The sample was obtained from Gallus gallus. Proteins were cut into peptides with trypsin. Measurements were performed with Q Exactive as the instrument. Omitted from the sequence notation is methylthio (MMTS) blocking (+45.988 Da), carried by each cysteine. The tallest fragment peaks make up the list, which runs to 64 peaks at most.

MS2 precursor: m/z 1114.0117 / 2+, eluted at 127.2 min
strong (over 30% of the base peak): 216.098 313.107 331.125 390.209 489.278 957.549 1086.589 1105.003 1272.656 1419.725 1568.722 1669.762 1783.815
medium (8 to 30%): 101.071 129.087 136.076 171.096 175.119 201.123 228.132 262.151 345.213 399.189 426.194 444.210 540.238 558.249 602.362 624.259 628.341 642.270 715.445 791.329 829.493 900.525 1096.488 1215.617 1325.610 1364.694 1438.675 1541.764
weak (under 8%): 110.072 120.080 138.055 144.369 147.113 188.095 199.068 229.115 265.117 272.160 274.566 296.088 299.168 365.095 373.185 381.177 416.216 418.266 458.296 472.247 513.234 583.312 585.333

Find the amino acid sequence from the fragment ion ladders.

The precursor ion at m/z 1114.0117 carries charge 2+, so its neutral mass is 2226.009 Da.

Start at 19.018 (water plus a proton) and follow the y series from the C-terminus:
y1 175.119: +156.101 = R
y2 262.151: +87.032 = S
y3 390.209: +128.058 = Q
y4 489.278: +99.069 = V
y5 602.362: +113.084 = L/I
y6 715.445: +113.083 = L/I
y7 829.493: +114.048 = N
y8 900.525: +71.032 = A
y9 957.549: +57.024 = G
y10 1086.589: +129.040 = E
y? 1272.656: +186.067 = tentatively W, or A + D, or E + G, order unknown
y? 1419.725: +147.069 = F
y? 1568.722: +148.997 = C(+45.99)
y? 1669.762: +101.040 = T
y? 1783.815: +114.053 = N
From the final y ion to the full peptide (MH+): 443.20 = a gap, left open

The b series goes from the N-terminus, and its starting value is a proton (1.007):
b2 216.098: +215.091 = tentatively N + T, or Q + S, order unknown
b3 331.125: +115.027 = D
b4 444.210: +113.085 = L/I
b5 558.249: +114.039 = N

So far the sequence reads [gap 215.091]DLNTCF[gap 186.067]EGANLLVQSR, with masses in place of the unread parts. I and L are not distinguished.

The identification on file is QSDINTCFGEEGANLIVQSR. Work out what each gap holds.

The gap of 215.091 is QS, calculated 215.091.
The gap of 186.067 is GE, calculated 186.064.
Total: 2226.005 Da calculated, 2226.009 Da from the precursor.

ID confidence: 0.99
Fragment ions: a1 101.071; immonium F 120.080; y1 175.119; b2 216.098; int IN 228.132; y2 262.151; b3 331.125; int NTC 365.095; y3-17 373.185; y3 390.209; a4 416.216; b4-18 426.194; b4 444.210; y4-17 472.247; y4 489.278; b5-18 540.238; b5 558.249; y5-17 585.333; y5 602.362; b6-17 642.270; y6 715.445; y7 829.493; y8 900.525; y9 957.549; y10 1086.589; p-18^2 1105.003; y12 1272.656; y13 1419.725; y14 1568.722; y15 1669.762; y16 1783.815